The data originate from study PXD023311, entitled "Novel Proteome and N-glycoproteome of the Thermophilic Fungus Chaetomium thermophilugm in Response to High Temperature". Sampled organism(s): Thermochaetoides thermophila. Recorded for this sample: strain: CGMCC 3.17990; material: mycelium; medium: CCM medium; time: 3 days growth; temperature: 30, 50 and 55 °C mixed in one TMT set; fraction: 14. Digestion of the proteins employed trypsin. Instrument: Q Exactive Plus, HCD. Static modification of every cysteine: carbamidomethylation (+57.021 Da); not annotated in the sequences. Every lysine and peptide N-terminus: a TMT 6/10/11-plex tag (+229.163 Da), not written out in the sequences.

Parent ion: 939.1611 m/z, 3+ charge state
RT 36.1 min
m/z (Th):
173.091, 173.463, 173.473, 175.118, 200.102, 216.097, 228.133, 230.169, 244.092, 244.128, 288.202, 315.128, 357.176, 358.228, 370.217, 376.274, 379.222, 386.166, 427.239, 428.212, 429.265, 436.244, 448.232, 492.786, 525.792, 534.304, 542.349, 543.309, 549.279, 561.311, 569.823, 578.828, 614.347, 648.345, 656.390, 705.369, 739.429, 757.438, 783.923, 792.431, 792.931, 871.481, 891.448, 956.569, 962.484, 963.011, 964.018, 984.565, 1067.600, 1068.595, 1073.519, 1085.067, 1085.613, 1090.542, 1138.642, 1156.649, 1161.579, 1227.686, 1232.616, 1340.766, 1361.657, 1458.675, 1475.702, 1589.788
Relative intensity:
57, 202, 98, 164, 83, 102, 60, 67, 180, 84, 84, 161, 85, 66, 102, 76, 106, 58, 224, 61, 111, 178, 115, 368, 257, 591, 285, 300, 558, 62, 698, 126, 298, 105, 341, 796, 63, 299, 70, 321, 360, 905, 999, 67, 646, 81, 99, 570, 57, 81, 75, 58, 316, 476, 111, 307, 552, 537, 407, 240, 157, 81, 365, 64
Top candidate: QALNTNITAAINEAAQAWGVTCLR [near certain, 99%]
PTMs: only the fixed ones | Molecular formula: C118[13C]4H200N35[15N]O38S | Calculated monoisotopic mass: 2814.4650 Da | Explained intensity: 69% | Cleavages seen: 23 of 23 | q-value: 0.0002 | From protein: Prohibitin-like protein (CTHT_0041710, G0SAB8) | Position in protein: 203-226 | Protein's organism: Chaetomium thermophilum | Residues the ladder does not order: none
Labelled peaks: 175.118: y1 | 288.202: y2 | 448.232: y3 | 549.279: y4 | 648.345: y5 | 705.369: y6 | 891.448: y7 | 962.484: y8 | 1090.542: y9 | 1161.579: y10 | 1232.616: y11 | 1361.657: y12 | 1475.702: y13 | 358.228: b1 | 429.265: b2 | 542.349: b3 | 656.390: b4 | 757.438: b5 | 871.481: b6 | 984.565: b7 | 1085.613: b8 | 1156.649: b9 | 1227.686: b10 | 1340.766: b11 | 1073.519: y9-NH3 | 1458.675: y13-NH3 | 739.429: b5-H2O | 1067.600: b8-H2O | 1138.642: b9-H2O | 956.569: a7 | 173.091: internal-TA | 200.102: internal-AQ | 216.097: internal-NT | 228.133: internal-LN | 244.092: internal-NE | 244.128: internal-TAA | 315.128: internal-NEA | 357.176: internal-INE | 386.166: internal-NEAA | 428.212: internal-AINE | 230.169: intact tag